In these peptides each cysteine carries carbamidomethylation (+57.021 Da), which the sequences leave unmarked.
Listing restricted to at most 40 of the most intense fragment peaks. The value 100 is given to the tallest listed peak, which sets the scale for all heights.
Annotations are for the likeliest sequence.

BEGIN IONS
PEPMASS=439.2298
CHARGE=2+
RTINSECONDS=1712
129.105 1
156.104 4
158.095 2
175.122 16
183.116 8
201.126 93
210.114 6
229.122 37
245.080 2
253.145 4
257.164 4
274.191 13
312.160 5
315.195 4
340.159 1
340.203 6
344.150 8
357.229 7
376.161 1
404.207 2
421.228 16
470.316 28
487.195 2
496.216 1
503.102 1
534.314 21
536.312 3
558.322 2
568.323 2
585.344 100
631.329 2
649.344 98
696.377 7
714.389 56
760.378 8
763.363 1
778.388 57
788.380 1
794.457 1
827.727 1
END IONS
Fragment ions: 175.122 [y1+] | 274.191 [y2+] | 421.228 [y3+] | 534.314 [y4+] | 649.344 [y5+] | 778.388 [y6+] | 229.122 [b2+] | 344.150 [b3+] | 158.095 [y1-NH3+] | 257.164 [y2-NH3+] | 357.229 [y3-CH4SO+] | 470.316 [y4-CH4SO+] | 585.344 [y5-CH4SO+] | 631.329 [y5-H2O+] | 714.389 [y6-CH4SO+] | 760.378 [y6-H2O+] | 201.126 [a2+] | 245.080 [internal ED] | 376.161 [internal DIM(ox)]
Peptide candidates:
1. VEDIM(ox)VR | almost certain, 99%
Molecular formula: C36H64N10O13S
Theoretical neutral mass: 876.4375 Da
Backbone bonds with an ion: 6 of 6
Stretches of unproven order: none

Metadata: Sample source (organism): Homo sapiens. Ions fragmented via HCD.